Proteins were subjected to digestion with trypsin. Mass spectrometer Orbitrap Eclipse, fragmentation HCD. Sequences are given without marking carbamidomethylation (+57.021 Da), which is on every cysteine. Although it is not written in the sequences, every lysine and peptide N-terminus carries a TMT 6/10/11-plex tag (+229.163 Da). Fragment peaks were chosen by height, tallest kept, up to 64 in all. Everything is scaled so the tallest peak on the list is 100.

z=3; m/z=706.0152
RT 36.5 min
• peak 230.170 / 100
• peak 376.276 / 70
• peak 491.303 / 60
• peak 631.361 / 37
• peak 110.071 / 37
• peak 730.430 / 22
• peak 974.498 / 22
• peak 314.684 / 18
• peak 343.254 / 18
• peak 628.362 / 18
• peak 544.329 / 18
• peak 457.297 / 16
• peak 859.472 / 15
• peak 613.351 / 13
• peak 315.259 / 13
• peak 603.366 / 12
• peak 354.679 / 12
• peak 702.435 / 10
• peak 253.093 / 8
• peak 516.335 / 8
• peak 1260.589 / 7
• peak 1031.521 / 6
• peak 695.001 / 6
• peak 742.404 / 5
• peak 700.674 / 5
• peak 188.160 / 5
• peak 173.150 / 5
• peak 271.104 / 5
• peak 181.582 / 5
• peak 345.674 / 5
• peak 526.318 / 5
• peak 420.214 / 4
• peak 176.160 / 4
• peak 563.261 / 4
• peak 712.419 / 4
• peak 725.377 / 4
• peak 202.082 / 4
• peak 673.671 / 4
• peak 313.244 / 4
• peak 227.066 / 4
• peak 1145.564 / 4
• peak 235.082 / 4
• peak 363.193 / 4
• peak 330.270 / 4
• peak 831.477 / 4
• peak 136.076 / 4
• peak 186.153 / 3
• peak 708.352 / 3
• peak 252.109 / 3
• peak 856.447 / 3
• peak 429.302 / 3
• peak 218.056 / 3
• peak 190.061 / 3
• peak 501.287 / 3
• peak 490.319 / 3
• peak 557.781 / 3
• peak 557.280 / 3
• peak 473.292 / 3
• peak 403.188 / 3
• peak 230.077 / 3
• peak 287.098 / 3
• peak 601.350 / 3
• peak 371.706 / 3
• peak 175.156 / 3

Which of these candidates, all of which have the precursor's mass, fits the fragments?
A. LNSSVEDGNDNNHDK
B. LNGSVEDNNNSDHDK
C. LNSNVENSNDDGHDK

A
Looking at matched b and y ions, we get 17 for A, 7 for B and 7 for C.

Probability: 0.99
Peak identities:
  376.276 y1
  491.303 y2
  628.362 y3
  314.684 y3(2+)
  742.404 y4
  371.706 y4(2+)
  856.447 y5
  343.254 b1
  457.297 b2
  544.329 b3
  631.361 b4
  730.430 b5
  859.472 b6
  974.498 b7
  1031.521 b8
  1145.564 b9
  1260.589 b10
  473.292 y2-H2O
  725.377 y4-NH3
  363.193 y4-NH3(2+)
  420.214 y5-NH3(2+)
  563.261 y8-NH3(2+)
  526.318 b3-H2O
  613.351 b4-H2O
  712.419 b5-H2O
  315.259 a1
  429.302 a2
  516.335 a3
  603.366 a4
  702.435 a5
  831.477 a6
  202.082 int. NS
  230.077 int. ND
  252.109 int. NH
  253.093 int. HD
  287.098 int. DGN
  110.071 imm. H
  230.170 cleaved tag